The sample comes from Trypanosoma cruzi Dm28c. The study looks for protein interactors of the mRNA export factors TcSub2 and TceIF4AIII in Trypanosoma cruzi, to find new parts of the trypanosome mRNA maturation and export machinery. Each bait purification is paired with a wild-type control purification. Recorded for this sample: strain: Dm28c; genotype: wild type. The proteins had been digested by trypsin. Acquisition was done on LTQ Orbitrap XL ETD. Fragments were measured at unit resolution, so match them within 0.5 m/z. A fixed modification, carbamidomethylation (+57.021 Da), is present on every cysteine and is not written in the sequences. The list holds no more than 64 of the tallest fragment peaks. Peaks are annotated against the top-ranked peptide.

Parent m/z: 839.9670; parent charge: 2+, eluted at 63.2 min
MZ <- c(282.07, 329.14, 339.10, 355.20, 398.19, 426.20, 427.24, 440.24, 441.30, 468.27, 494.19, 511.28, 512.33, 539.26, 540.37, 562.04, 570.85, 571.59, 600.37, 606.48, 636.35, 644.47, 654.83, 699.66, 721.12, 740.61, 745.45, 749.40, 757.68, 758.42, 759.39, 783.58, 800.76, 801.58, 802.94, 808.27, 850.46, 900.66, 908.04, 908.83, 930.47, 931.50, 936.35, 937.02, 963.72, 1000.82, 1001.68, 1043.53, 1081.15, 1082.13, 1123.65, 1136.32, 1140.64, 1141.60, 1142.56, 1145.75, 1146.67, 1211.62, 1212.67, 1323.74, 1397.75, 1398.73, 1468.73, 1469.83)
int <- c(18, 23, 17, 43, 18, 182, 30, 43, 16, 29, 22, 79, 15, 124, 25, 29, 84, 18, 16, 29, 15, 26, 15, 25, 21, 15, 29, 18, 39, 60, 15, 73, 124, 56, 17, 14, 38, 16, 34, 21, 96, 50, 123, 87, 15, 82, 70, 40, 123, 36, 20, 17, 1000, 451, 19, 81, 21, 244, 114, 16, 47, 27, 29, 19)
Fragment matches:
- y5, 644.47
- y6, 758.42
- y8, 930.47
- y9, 1043.53
- y10, 1140.64
- y10++, 570.85
- y11, 1211.62
- y11++, 606.48
- y12, 1397.75
- y13, 1468.73
- y14++, 783.58
- b4, 468.27
- b5, 539.26
- b6, 636.35
- b7, 749.40
- b8, 850.46
- a4, 440.24
- a5, 511.28
- b5 M+1, 540.37
- y6 M+1, 759.39
- y8 M+1, 931.50
- y10 M+1, 1141.60
- y11 M+1, 1212.67
- y12 M+1, 1398.73
- y13 M+1, 1469.83
Top hit: LPAWAPLTANNELLR (confident)
Modified residues: none | Theoretical neutral mass: 1677.9202 Da | Bonds covered: 10 of 14 | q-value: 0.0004 | Organism: Trypanosoma cruzi | Residues whose order the peaks leave open: N11-R15